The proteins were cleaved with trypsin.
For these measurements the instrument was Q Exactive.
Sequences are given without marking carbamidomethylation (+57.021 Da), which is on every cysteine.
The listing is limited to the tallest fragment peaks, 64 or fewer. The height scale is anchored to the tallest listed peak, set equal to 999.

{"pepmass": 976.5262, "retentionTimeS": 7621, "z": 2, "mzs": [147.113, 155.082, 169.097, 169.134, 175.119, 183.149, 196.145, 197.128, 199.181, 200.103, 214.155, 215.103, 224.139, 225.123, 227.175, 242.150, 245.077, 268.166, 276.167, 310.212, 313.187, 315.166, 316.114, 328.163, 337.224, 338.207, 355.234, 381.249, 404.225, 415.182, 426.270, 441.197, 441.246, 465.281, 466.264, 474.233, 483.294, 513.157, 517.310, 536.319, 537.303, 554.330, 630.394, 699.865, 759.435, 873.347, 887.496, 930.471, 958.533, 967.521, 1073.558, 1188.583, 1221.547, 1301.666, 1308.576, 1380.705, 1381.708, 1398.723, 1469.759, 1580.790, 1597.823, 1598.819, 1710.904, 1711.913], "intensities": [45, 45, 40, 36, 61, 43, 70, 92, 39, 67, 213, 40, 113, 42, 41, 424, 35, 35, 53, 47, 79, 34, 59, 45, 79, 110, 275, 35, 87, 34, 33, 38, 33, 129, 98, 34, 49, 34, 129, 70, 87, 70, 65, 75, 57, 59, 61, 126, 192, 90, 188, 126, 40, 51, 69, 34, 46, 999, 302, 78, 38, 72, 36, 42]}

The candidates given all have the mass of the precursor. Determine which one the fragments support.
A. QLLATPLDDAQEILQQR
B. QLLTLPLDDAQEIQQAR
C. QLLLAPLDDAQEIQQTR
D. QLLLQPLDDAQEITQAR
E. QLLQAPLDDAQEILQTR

QLLQAPLDDAQEILQTR (E).

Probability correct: 99%
What each peak is:
169.097  AP internal
175.119  y1
199.181  LL-28 internal
200.103  QA internal
214.155  a2
224.139  b2-18
225.123  b2-17
227.175  LL internal
242.150  b2
276.167  y2
313.187  LQA internal
337.224  b3-18
338.207  b3-17
355.234  b3
404.225  y3
415.182  LDDA internal
426.270  LLQA internal
441.197  PLDD internal
465.281  b4-18
466.264  b4-17
483.294  b4
517.310  y4
536.319  b5-18
537.303  b5-17
554.330  b5
630.394  y5
699.865  y12^2
759.435  y6
887.496  y7
958.533  y8
967.521  p-18^2
1073.558  y9
1188.583  y10
1301.666  y11
1380.705  y12-18
1381.708  y12-17
1398.723  y12
1469.759  y13
1580.790  y14-17
1597.823  y14
1598.819  y14 M+1
1710.904  y15
1711.913  y15 M+1